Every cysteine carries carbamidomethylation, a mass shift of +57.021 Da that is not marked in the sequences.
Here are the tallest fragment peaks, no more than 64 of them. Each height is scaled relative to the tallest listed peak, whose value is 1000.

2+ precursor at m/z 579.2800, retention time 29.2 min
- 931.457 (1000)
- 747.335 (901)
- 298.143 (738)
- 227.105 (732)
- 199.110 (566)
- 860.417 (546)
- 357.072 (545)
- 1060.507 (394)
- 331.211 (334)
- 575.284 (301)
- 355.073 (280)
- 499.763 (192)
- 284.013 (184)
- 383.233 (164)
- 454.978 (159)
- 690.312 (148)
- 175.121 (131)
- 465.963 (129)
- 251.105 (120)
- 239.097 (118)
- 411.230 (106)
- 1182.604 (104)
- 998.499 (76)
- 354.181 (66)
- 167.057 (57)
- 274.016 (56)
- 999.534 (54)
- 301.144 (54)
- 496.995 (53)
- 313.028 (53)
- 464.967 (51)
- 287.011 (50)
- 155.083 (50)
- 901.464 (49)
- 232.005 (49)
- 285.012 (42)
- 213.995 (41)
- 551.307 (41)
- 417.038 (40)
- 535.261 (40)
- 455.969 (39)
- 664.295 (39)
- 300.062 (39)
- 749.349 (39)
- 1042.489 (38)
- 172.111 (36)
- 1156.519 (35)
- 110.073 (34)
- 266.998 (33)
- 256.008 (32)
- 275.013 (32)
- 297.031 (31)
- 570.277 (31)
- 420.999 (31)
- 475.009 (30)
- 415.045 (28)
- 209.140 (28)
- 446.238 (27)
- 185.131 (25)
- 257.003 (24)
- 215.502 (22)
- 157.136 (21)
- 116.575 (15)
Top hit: PEALGDEDGVR, firm
Modifications: none
Chemical formula: C47H76N14O20
Theoretical neutral mass: 1156.5360 Da
Bond coverage: 9 of 10
Protein match: Josephin-2 (JOSD2, Q8TAC2)
Residues: 146-156
Observed mass: 1156.545 Da
Order not shown by the fragments: G9-V10
Annotation:
175.121: y1
331.211: y3
446.238: y4
575.284: y5
690.312: y6
747.335: y7
860.417: y8
931.457: y9
1060.507: y10
227.105: b2
298.143: b3
411.230: b4
1042.489: y10-H2O
199.110: a2
383.233: a4
570.277: p-H2O²⁺
157.136: int AL-CO
185.131: int AL

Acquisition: Sample species: Homo sapiens. Spectra were acquired by HCD fragmentation.